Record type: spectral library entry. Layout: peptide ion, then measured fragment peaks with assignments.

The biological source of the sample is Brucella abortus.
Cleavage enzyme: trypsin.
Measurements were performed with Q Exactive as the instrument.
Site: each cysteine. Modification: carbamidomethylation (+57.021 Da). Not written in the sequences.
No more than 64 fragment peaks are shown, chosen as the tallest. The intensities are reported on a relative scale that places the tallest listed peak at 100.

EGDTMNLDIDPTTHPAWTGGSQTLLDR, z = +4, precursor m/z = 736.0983
130.0655  22;
136.0766  6;
159.0916  9 "W immonium";
175.1195  49 "y1";
183.1119  5;
187.1445  6;
188.9714  12;
200.1394  11 "internal NL-CO";
201.1232  30 "internal LD-CO";
216.0979  10 "internal SQ";
228.1347  11 "internal NL";
229.1190  23 "internal LD";
284.0891  8 "b3-H2O";
290.1462  21 "y2";
343.1596  9 "internal NLD";
344.1454  8 "internal DID";
367.1249  23;
385.1347  52 "b4-H2O";
403.2236  77 "y3";
409.2204  8;
422.1669  7;
437.2144  22 "internal PTTH";
440.1759  8;
458.1897  9;
498.1654  19;
516.2980  69;
517.3143  10;
552.2442  7;
571.2751  6;
613.1942  6;
617.3638  100 "y5";
630.2222  6 "b6-H2O";
631.2006  17 "b6-NH3";
648.2260  16 "b6";
728.3888  19 "y6-NH3";
743.3079  19 "b7-H2O";
744.2974  10 "b7-NH3";
745.4216  19 "y6";
815.4295  6 "y7-NH3";
832.4518  9 "y7";
841.3071  6;
876.3344  26 "b8";
889.4648  11 "y8";
910.4599  37 "y17-H2O^2+";
919.4630  42 "y17^2+";
928.4976  7 "y9-H2O";
929.4772  7 "y9-NH3";
946.4858  29 "y9";
949.4462  7;
968.4667  8 "y18-NH3^2+";
976.9606  18 "y18^2+";
977.4799  8;
989.4366  7 "b9";
1006.4717  9;
1047.5303  9 "y10";
1075.5077  8;
1121.4778  6;
1233.6095  6 "y11";
1234.6084  7 "y11 iso1";
1383.6838  19 "y13-H2O";
1401.7159  50 "y13";
1402.7374  33;
1403.7029  8
Reliability: 0.99

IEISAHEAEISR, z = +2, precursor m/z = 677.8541
136.0767  6;
169.0614  12;
171.1126  26;
175.1184  6 "y1";
185.1660  5;
186.0880  44;
197.1292  7;
199.1086  16;
211.2462  20;
215.1394  21 "a2";
243.1331  26 "b2";
249.1606  4;
269.1080  4;
283.1302  5;
292.1047  5;
296.1602  4;
299.1713  15;
310.1152  100;
314.2066  6;
365.2175  11;
395.2297  19;
413.1610  6;
421.2160  5 "y7^2+";
436.1928  4;
441.1488  54;
478.2697  6;
479.2530  13;
496.2807  6 "b5-H2O";
500.2498  17 "y9^2+";
512.1943  43;
556.7917  12 "y10^2+";
575.3141  16 "y5";
576.3038  25;
612.3077  5 "y11-H2O^2+";
624.8261  4;
659.2681  6;
704.3567  17 "y6";
711.3588  6;
722.3591  4;
793.4051  21;
794.3953  4;
841.4127  30 "y7";
912.4534  15 "y8";
956.4636  47;
999.4985  24 "y9";
1055.5226  33;
1112.5691  14 "y10";
1168.6088  13
Reliability: 0.99

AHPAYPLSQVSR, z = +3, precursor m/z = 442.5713
129.1029  3;
132.0814  2;
136.0793  21;
141.1025  49 "internal PA-CO";
149.0450  7;
158.0934  8 "y1-NH3";
166.0619  6;
167.0557  9;
169.0975  47 "internal PA";
175.1195  28 "y1";
181.1102  9;
183.1499  5;
192.0774  13;
197.1295  2;
199.1818  3;
209.1037  44 "b2";
210.9357  8;
215.1395  3;
216.0976  16 "internal SQ";
221.0848  17;
236.1373  3 "y4-H2O^2+";
239.0953  61;
244.1080  2;
245.1248  9 "y2-NH3";
256.6334  8;
262.1515  13 "y2";
284.1235  10;
299.0626  13;
304.1628  7;
305.1618  3;
315.1657  3 "internal SQV";
319.1595  9 "b6^2+";
332.1615  25 "internal PAY";
343.1667  3;
344.1952  3 "y3-NH3";
355.1204  17;
361.2215  25 "y3";
377.1932  19 "b4";
398.2025  2;
406.7069  45;
458.2509  19;
471.2680  3 "y4-H2O";
472.2544  12 "y4-NH3";
474.2474  3;
489.2793  22 "y4";
512.2617  18 "a5";
526.2740  2;
529.2889  46;
540.2578  97 "b5";
542.2720  2;
558.3014  9 "y5-H2O";
559.2849  7 "y5-NH3";
576.3113  100 "y5";
623.2852  2;
639.3557  3;
641.3727  5;
644.3151  38;
689.3955  11 "y6";
715.3538  58;
750.3984  6 "b7";
768.4381  7 "y7-H2O";
786.4429  10 "y7";
787.4564  2;
812.4039  8
Reliability: 0.99